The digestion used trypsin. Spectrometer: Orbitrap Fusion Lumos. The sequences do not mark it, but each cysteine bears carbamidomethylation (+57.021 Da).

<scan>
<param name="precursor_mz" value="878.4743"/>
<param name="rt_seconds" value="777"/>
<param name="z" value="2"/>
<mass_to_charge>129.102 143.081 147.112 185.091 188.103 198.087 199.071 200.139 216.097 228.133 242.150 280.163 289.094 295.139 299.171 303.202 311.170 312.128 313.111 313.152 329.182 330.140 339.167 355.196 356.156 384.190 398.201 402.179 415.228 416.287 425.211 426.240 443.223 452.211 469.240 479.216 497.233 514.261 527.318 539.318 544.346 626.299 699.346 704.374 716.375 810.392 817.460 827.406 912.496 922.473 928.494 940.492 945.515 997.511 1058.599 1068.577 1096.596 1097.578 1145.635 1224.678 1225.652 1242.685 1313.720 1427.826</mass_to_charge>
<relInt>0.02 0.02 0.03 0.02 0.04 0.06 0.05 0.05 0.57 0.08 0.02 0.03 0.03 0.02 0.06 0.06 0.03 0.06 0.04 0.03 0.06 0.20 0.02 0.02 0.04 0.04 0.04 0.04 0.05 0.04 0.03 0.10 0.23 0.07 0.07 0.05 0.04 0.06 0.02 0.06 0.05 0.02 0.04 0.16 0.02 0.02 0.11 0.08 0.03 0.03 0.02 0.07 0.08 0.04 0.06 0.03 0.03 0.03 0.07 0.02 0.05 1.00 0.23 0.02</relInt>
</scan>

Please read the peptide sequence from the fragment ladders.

The precursor is at m/z 878.4743, its charge is 2+, and its neutral mass is 1754.934 Da.

Reading the y ions from the C-terminus, with water plus a proton (19.018) as the start:
y1 147.112: +128.094 = K
y(n) 303.202: +156.090 = a gap that could be R, or G + V
y(n) 416.287: +113.085 = L/I
y(n) 544.346: +128.059 = Q
y(n) 704.374: +160.028 = C(+57.02)
y(n) 817.460: +113.086 = L/I
y(n) 945.515: +128.055 = Q
y(n) 1058.599: +113.084 = L/I
y(n) 1145.635: +87.036 = S
y(n) 1242.685: +97.050 = P
y(n) 1313.720: +71.035 = A
MH+ exceeds the last y ion by 442.22, corresponding to a gap, left open

For the b series, read from the N-terminus and start from a proton (1.007):
b2 216.097: +215.090 = a gap that could be N + T, or Q + S
b3 330.140: +114.043 = N
b4 443.223: +113.083 = L/I
b5 514.261: +71.038 = A

Together the steps give <gap 215.090>NLAPSLQLCQL<gap 156.090>K, with each open stretch written as its mass. L = Leu or Ile.

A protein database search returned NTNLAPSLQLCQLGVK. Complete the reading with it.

NT weighs 215.091, for the gap of 215.090.
GV weighs 156.090, for the gap of 156.090.
Whole peptide: calculated 1754.935 Da, measured 1754.934.

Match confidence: 99%
Peak identities: y1-H2O at 129.102; y1 at 147.112; int(PS) at 185.091; a2 at 188.103; b2-H2O at 198.087; b2-NH3 at 199.071; int(NL-CO) at 200.139; b2 at 216.097; int(NL) at 228.133; int(LQ) at 242.150; int(CQ) at 289.094; int(NLA) at 299.171; y3 at 303.202; int(TNL-H2O) at 311.170; b3-H2O at 312.128; b3-NH3 at 313.111; int(TNL) at 329.182; b3 at 330.140; int(QLC) at 402.179; a4 at 415.228; y4 at 416.287; b4-H2O at 425.211; b4 at 443.223; b5-NH3 at 497.233; b5 at 514.261; y5-NH3 at 527.318; int(PSLQL) at 539.318; y5 at 544.346; int(PSLQLC) at 699.346; y6 at 704.374; y7 at 817.460; y8-NH3 at 928.494; y8 at 945.515; y9 at 1058.599; y10 at 1145.635; y11-H2O at 1224.678; y11-NH3 at 1225.652; y11 at 1242.685; y12 at 1313.720